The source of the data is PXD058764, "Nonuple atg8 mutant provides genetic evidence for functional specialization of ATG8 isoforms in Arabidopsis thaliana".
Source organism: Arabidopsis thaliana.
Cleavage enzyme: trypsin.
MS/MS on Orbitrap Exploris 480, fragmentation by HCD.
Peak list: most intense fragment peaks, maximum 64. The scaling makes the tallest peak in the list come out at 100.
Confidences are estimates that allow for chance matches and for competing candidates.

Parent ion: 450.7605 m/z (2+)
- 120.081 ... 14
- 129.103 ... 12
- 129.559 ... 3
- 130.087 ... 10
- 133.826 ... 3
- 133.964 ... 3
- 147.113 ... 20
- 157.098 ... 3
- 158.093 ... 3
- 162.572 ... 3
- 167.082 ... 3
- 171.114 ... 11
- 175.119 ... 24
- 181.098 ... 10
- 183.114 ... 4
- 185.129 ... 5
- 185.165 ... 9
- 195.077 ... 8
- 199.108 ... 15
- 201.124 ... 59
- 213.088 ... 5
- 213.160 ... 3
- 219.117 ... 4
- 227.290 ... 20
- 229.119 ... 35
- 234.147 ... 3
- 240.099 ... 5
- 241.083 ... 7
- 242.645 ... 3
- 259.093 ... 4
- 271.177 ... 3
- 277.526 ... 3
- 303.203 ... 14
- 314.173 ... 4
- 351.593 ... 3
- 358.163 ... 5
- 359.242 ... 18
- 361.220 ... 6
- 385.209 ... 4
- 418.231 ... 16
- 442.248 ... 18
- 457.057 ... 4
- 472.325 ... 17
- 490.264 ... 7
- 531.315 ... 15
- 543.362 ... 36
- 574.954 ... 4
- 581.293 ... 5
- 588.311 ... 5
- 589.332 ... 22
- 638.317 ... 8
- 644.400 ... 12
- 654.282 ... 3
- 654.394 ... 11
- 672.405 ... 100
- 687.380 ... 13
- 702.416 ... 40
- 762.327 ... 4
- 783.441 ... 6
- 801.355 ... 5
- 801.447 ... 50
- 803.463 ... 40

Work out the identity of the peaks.
  175.119 y1 +R
  359.242 y3 +AL
  472.325 y4 +L
  543.362 y5 +A
  672.405 y6 +E
  801.447 y7 +E
  229.119 b2 +VE
  358.163 b3 +E
  158.093 y1-NH3
  271.177 y2-NH3
  654.394 y6-H2O
  783.441 y7-H2O
  201.124 a2
  442.248 parent-NH3++
  185.129 internal-AL
  241.083 internal-EE-H2O
  259.093 internal-EE
  314.173 internal-EAL
  385.209 internal-EALA

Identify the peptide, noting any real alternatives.
VEEALALR
Confidence: 0.99